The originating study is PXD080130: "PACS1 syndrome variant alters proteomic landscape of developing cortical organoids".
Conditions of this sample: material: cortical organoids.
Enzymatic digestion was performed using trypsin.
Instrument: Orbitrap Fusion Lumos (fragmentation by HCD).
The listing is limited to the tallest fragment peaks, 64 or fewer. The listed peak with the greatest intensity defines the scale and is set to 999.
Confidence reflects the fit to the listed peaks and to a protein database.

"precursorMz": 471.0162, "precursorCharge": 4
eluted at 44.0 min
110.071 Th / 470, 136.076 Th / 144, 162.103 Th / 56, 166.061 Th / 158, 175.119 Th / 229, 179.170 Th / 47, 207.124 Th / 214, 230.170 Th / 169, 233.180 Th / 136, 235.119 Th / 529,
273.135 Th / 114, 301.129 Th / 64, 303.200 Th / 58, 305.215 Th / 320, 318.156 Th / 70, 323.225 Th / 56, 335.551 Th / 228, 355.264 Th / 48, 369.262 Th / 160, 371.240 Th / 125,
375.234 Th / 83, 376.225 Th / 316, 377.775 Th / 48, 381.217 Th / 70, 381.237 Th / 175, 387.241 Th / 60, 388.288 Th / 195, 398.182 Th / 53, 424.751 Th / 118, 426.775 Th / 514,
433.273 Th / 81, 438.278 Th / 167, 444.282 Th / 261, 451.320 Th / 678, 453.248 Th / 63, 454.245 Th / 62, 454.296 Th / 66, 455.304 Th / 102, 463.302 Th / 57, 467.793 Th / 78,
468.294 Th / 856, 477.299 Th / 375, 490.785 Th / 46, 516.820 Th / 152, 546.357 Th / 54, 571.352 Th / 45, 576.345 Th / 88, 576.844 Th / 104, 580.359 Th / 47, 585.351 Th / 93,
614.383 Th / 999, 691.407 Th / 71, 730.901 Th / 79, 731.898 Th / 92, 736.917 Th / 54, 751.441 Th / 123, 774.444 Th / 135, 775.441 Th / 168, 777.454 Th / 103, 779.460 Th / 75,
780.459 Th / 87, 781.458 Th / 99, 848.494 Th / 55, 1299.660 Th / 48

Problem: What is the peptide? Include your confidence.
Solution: (tmtpro)-K(tmtpro)DT(ph)PHYK(tmtpro), 99%

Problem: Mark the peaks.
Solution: y1+ 451.320, y2+ 614.383, y3+ 751.441, y3++ 376.225, y4+ 848.494, y4++ 424.751, b1++ 369.262, b2++ 426.775, b3-H3PO4++ 468.294, b4-H3PO4++ 516.820, b5-H3PO4++ 585.351, PH-CO internal 207.124, PH internal 235.119, HY-CO internal 273.135, HY internal 301.129, PHY internal 398.182, imm. H 110.071, imm. Y 136.076, cleaved tag 305.215

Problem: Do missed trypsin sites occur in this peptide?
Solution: 1 found, after K1.